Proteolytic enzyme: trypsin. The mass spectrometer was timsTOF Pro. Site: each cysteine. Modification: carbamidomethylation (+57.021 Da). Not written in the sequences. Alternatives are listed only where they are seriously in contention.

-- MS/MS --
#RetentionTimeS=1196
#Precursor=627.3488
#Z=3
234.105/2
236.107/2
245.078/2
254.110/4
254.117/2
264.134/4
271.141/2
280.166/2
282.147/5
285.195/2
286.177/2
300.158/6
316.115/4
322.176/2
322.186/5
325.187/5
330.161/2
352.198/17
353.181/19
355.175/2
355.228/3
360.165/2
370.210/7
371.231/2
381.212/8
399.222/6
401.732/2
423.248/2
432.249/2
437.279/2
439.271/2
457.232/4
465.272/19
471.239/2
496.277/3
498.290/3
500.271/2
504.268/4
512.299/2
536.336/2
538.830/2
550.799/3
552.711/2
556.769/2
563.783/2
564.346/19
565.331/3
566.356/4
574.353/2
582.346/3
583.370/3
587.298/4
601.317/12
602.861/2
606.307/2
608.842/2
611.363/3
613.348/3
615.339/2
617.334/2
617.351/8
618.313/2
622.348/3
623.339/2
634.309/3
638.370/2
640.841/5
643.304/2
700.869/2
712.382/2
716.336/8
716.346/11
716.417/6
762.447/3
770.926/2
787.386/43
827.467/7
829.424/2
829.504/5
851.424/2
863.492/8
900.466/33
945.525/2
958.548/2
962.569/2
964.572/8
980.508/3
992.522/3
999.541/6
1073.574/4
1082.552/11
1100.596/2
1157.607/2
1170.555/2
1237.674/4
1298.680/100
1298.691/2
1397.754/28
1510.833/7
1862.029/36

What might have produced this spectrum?
1. QAAVLVPTTVLAEQHFR - very strong

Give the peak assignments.
322.186 [y2], 587.298 [y4], 716.346 [y5], 787.386 [y6], 900.466 [y7], 999.541 [y8], 500.271 [y8++], 1100.596 [y9], 550.799 [y9++], 601.317 [y10++], 1298.680 [y11], 1397.754 [y12], 1510.833 [y13], 271.141 [b3], 370.210 [b4], 640.841 [y11-H2O++], 254.110 [b3-NH3], 352.198 [b4-H2O], 353.181 [b4-NH3], 564.346 [b6-H2O], 565.331 [b6-NH3], 762.447 [b8-H2O], 863.492 [b9-H2O], 962.569 [b10-H2O], 770.926 [b15-H2O++], 399.222 [int VPTT]

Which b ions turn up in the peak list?
b3 and b4.

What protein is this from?
Transcription-repair-coupling factor (mfd, A0AAX0WQL0), residues 575 to 591.

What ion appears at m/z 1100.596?
m/z: 1100.596 | Ion: y9 | Description: the last 9 residues (TVLAEQHFR), charge 1+

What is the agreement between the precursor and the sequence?
The m/z should be 627.3511 in theory, so the error is -3.7 ppm.